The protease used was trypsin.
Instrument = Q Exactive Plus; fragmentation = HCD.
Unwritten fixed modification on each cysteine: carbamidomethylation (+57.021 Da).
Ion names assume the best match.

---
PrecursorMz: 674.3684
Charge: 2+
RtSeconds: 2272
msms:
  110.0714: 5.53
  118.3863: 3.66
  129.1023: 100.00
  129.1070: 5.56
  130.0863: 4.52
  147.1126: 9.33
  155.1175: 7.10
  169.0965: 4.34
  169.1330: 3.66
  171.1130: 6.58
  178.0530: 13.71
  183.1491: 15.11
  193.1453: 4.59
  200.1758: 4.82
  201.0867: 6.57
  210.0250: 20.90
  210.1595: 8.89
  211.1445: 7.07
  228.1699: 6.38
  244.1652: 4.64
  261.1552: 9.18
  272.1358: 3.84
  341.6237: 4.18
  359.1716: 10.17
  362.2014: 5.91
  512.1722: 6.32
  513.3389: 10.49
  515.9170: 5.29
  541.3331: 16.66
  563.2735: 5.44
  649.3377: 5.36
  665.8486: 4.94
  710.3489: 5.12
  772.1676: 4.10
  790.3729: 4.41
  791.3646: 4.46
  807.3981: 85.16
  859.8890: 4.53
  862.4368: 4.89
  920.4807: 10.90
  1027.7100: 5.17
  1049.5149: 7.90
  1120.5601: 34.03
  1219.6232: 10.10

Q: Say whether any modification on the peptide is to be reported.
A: No.

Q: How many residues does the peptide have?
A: A total of 12 residues.

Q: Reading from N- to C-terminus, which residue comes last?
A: Lysine, written K.

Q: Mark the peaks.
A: {"147.1126": "y1", "261.1552": "y2", "362.2014": "y3", "563.2735": "y5", "710.3489": "y6", "807.3981": "y7", "920.4807": "y8", "1049.5149": "y9", "1120.5601": "y10", "1219.6232": "y11", "228.1699": "b2", "541.3331": "b5", "129.1023": "y1-H2O", "130.0863": "y1-NH3", "790.3729": "y7-NH3", "210.1595": "b2-H2O", "211.1445": "b2-NH3", "200.1758": "a2", "513.3389": "a5", "665.8486": "precursor-NH3(2+)", "171.1130": "internal VA", "201.0867": "internal AE", "359.1716": "internal PFN"}

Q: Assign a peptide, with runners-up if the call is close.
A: KVAEIPFNSTNK (confidence 0.99)

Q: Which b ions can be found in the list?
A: b2 and b5.

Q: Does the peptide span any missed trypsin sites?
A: 1: after K1.

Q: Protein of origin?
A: Sodium/potassium-transporting ATPase subunit alpha-2 (ATP1A2, D2WKD8), residues 474 to 485 (other genes whose proteins hold it: 68).